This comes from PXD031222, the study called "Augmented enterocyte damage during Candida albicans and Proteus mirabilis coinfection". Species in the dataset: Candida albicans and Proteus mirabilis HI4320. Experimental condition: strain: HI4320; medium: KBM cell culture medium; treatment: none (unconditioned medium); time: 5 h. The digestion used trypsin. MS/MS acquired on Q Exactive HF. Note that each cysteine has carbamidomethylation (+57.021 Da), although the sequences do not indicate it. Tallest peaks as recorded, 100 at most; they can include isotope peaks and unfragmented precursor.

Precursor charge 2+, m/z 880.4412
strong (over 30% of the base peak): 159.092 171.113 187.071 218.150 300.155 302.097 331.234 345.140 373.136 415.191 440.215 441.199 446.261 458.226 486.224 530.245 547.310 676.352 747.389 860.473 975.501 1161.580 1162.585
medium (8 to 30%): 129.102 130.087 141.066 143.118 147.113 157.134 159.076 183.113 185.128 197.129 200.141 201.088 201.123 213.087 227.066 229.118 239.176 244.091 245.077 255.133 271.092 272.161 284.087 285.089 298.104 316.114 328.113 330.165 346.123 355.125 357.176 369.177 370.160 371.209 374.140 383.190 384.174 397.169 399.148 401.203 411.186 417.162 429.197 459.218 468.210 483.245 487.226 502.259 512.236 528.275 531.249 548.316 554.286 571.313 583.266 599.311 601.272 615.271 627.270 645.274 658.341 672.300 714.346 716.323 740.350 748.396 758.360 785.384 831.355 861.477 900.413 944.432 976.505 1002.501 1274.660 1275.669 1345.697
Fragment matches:
* 147.11 = y1+ +K
* 218.15 = y2+ +A
* 331.23 = y3+ +L
* 446.26 = y4+ +D
* 547.31 = y5+ +T
* 676.35 = y6+ +E
* 747.39 = y7+ +A
* 860.47 = y8+ +I
* 975.50 = y9+ +D
* 1161.58 = y10+ +W
* 1274.66 = y11+ +L
* 1345.70 = y12+ +A
* 171.11 = b2+ +IG
* 300.16 = b3+ +E
* 486.22 = b5+ +DA
* 785.38 = b7+ +LW
* 900.41 = b8+ +D
* 129.10 = y1-H2O+
* 130.09 = y1-NH3+
* 200.14 = y2-H2O+
* 201.12 = y2-NH3+
* 658.34 = y6-H2O+
* 397.17 = b4-H2O+
* 468.21 = b5-H2O+
* 143.12 = a2+
* 272.16 = a3+
* 458.23 = a5+
* 157.13 = internal AL-CO
* 159.08 = internal GE-CO
* 185.13 = internal AL
* 187.07 = internal GE
* 201.09 = internal AE
* 227.07 = internal ED-H2O
* 229.12 = internal DI
* 245.08 = internal ED
* 284.09 = internal GED-H2O
* 298.10 = internal EDA-H2O
* 302.10 = internal GED
* 316.11 = internal EDA
* 328.11 = internal ETD-H2O
* 330.17 = internal TDL
* 346.12 = internal ETD
* 371.21 = internal ALW
* 373.14 = internal GEDA
* 401.20 = internal TDLA
* 417.16 = internal AETD
* 429.20 = internal EDAL
* 159.09 = imm(W)
* 374.14 = internal GEDA 13C
* 487.23 = b5+ 13C
* 548.32 = y5+ 13C
* 748.40 = y7+ 13C
* 861.48 = y8+ 13C
* 976.51 = y9+ 13C
* 1162.59 = y10+ 13C
* 1275.67 = y11+ 13C
What it could be:
  IGEDALWDIAETDLAK - 99%
Monoisotopic mass: 1758.8676 Da
Precursor mass error: +0.1 ppm
Intensity explained: 69%
Species: Proteus mirabilis
Order taken from the database: I1-G2